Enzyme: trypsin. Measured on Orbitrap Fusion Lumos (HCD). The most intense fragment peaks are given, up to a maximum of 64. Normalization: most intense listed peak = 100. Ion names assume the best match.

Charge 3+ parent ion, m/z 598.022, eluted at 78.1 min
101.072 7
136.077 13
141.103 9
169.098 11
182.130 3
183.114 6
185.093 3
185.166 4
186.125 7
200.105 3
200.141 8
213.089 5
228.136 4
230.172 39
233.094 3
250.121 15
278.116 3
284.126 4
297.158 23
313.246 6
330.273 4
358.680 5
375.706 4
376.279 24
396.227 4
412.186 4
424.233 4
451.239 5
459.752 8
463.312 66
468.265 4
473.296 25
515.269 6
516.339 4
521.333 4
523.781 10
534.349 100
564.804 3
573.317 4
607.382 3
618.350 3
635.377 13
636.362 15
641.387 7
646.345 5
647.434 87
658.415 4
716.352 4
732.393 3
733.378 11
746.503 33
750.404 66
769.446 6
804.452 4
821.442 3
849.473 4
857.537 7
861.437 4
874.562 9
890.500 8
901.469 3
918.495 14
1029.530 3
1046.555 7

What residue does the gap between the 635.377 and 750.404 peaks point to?
Here the gap is 115.027, a match for aspartate (D) with its residue mass of 115.027.

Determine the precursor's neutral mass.
1791.044 Da, from (m/z − 1.00728) × 3.

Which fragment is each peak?
y3+ (534.349), y4+ (647.434), y2+ (463.312), b4+ (750.404), intact tag (230.172), y5+ (746.503), internal K(+229.16)D (473.296), y1+ (376.279), internal PAQ (297.158), internal YK(+229.16)D (636.362), a2+ (250.121), b6+ (918.495), b3+ (635.377), imm Y (136.077), internal PA (169.098), b4-NH3+ (733.378), b7++ (523.781), internal PA-CO (141.103), y6+ (874.562), a6+ (890.500), b6++ (459.752), internal QV-CO (200.141), y6-NH3+ (857.537), imm Q (101.072), internal K(+229.16)DPA (641.387), b7+ (1046.555), b7-NH3++ (515.269), internal DP (213.089), b6-NH3++ (451.239), y3-H2O+ (516.339), internal DPA (284.126), b5++ (424.233), internal QV (228.136), internal YK(+229.16) (521.333), internal DPAQ (412.186), b4++ (375.706), internal PAQV (396.227), b8++ (573.317), b6-NH3+ (901.469), internal AQ (200.105), b4-H2O+ (732.393), b2+ (278.116), a3+ (607.382), b3-NH3+ (618.350), internal DP-CO (185.093), b7-NH3+ (1029.530), b8-NH3++ (564.804)

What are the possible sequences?
NYK(+229.16)DPAQVLASK(+229.16)
Match probability: 99%

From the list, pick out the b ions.
b2, b3, b4, b5, b6, b7 and b8.

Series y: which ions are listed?
y1, y2, y3, y4, y5 and y6.

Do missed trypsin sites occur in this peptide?
1, located after K3.